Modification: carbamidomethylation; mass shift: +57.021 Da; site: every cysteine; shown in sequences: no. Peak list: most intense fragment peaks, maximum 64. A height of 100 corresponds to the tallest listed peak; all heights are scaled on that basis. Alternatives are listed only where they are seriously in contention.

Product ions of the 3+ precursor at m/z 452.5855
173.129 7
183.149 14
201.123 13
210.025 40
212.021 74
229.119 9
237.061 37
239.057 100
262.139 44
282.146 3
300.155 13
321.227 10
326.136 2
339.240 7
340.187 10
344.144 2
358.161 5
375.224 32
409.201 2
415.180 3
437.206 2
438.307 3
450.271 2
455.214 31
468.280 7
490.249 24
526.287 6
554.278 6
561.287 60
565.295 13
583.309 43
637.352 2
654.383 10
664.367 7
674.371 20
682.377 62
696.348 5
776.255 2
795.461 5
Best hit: KPLEDVLADLDK, 99%
Chemical formula: C60H102N14O21 | Explained intensity: 60% | Backbone bonds with an ion: 8 of 11 | Neutral mass: 1354.735 Da
Fragment annotation: 201.123 internal DL-CO, 229.119 internal DL, 262.139 y2, 300.155 internal LAD, 321.227 b3-H2O, 326.136 internal EDV-H2O, 339.240 b3, 340.187 internal PLE, 344.144 internal EDV, 358.161 internal LED, 375.224 y3, 415.180 internal ADLD, 450.271 b4-H2O, 455.214 internal PLED, 468.280 b4, 490.249 y4, 554.278 internal PLEDV, 561.287 y5, 565.295 b5-H2O, 583.309 b5, 654.383 a6, 664.367 b6-H2O, 674.371 y6, 682.377 b6, 795.461 b7

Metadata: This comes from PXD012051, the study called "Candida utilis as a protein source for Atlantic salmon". The sample under study is from Salmo salar. Experimental condition: material: blood plasma. Protease: trypsin. Instrument for these spectra: Q Exactive.